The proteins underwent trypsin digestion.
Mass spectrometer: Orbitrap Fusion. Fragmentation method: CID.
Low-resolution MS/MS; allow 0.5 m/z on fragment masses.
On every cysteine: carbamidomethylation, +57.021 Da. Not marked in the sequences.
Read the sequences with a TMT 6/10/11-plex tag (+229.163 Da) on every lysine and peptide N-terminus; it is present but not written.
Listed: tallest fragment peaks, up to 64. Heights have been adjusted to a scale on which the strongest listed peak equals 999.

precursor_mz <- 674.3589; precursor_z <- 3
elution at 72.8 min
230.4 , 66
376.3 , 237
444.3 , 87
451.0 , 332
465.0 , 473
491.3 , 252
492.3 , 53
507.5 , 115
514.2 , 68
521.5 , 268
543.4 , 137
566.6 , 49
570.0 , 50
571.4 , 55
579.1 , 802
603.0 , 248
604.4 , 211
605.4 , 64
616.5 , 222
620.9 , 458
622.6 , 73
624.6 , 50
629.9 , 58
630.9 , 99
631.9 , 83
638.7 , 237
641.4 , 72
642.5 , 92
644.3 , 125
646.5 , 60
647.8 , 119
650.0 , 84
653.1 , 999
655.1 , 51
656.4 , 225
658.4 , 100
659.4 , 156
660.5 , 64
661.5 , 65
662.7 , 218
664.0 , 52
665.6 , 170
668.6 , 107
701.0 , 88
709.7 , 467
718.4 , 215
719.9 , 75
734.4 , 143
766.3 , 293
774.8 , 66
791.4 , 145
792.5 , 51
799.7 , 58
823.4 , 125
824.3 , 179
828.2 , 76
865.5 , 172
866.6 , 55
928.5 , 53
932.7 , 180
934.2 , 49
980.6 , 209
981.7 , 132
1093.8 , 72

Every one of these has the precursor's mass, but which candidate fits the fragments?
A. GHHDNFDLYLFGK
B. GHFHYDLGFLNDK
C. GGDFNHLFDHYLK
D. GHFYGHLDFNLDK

Answer: D
Series b and y, matched ions: 4 for A, 10 for B, 4 for C and 19 for D.

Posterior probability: 99%
Identified fragments: 376.3 [y1]; 465.0 [b6++]; 491.3 [y2]; 492.3 [y2 isotope]; 521.5 [b7++]; 570.0 [b8-H2O++]; 571.4 [b3]; 579.1 [b8++ or y12+++]; 604.4 [y3]; 605.4 [y3 isotope]; 644.3 [y9++]; 668.6 [precursor-H2O+++]; 709.7 [b10++]; 718.4 [y4]; 734.4 [b4]; 766.3 [b11++]; 791.4 [b5]; 792.5 [b5 isotope]; 823.4 [b12++]; 865.5 [y5]; 866.6 [y5 isotope]; 928.5 [b6]; 980.6 [y6]; 981.7 [y6 isotope]